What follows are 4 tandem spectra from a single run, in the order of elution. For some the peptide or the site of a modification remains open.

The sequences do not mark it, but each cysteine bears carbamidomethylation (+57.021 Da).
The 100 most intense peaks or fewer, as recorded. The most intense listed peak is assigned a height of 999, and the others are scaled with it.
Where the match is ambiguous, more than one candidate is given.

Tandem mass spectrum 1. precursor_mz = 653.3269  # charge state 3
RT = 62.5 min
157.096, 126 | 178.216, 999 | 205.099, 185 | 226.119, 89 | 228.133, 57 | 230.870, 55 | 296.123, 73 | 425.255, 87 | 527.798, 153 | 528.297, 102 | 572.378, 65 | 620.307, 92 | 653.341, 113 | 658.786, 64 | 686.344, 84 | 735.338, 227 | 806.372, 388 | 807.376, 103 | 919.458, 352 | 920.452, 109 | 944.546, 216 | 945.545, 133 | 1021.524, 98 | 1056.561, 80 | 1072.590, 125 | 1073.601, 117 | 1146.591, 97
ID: ESQK(gg)PQGGILADDMGLGK - 90%
Taxon: Homo sapiens
Fragment ions: int. GGI at 228.13, y(6) at 620.31, y(14)^2+ at 686.34, y(7) at 735.34, y(8) at 806.37, y(8) iso1 at 807.38, y(9) at 919.46, b(9)-18 at 1021.52, y(12) at 1146.59

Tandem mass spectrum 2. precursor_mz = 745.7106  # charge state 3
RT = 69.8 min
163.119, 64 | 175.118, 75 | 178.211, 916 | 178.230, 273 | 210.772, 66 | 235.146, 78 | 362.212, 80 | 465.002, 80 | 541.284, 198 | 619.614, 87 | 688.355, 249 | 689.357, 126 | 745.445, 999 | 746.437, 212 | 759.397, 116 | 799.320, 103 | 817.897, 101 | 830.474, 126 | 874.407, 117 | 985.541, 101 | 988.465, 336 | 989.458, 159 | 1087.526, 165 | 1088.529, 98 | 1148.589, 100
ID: ASLSK(gg)LGDVYVNDAFGTAHR - 90%
Fragment ions: y(1) at 175.12, y(5) at 541.28, y(6) at 688.36, y(6) iso1 at 689.36, y(7) at 759.40, y(15)^2+ at 817.90, y(8) at 874.41, b(9) at 985.54, y(9) at 988.47, y(10) at 1087.53, y(10) iso1 at 1088.53, b(10) at 1148.59

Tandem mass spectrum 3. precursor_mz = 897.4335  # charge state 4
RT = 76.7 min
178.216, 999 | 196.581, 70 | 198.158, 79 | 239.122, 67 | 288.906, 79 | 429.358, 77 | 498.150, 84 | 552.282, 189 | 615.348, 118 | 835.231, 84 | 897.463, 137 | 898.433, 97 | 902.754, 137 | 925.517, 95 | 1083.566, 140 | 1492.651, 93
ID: SVGDGETVEFDVVEGEK(gg)GAEAANVTGPGGVPVQGSK - 60%
Fragment ions: y(6) at 615.35, y(10) at 925.52, y(12) at 1083.57

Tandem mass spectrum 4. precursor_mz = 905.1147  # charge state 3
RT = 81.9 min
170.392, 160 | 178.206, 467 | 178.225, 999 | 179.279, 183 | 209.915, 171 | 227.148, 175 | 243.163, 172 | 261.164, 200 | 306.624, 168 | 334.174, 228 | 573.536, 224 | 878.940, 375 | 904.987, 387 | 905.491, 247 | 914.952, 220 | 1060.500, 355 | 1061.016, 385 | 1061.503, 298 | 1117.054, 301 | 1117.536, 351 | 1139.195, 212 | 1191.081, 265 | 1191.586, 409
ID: GYIFLEYASPAHAVDAVKNADGYK(gg) - 50%; else GYIFLEYASPAHAVDAVK(gg)NADGYK - 10%
Fragment ions for the leading candidate: b(3) at 334.17, y(16)^2+ at 878.94, y(19)^2+ at 1060.50, b(21)^2+ at 1117.05

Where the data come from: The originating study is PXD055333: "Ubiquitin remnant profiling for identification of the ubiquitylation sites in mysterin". The specimen is from Homo sapiens. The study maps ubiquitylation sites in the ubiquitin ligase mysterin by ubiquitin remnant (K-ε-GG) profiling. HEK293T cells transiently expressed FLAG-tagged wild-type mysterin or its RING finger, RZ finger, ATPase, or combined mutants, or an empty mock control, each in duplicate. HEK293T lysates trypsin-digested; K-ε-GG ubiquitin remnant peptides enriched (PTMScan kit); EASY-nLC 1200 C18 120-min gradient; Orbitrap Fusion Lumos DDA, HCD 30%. Experimental condition: strain: HEK293T; material: cells; genotype: mysterin RZ finger mutant (H4509A) overexpression; extract: K-ε-GG ubiquitin remnant peptide enrichment. The sample was digested using trypsin. The mass spectrometer used was Orbitrap Fusion Lumos, with HCD as the fragmentation method.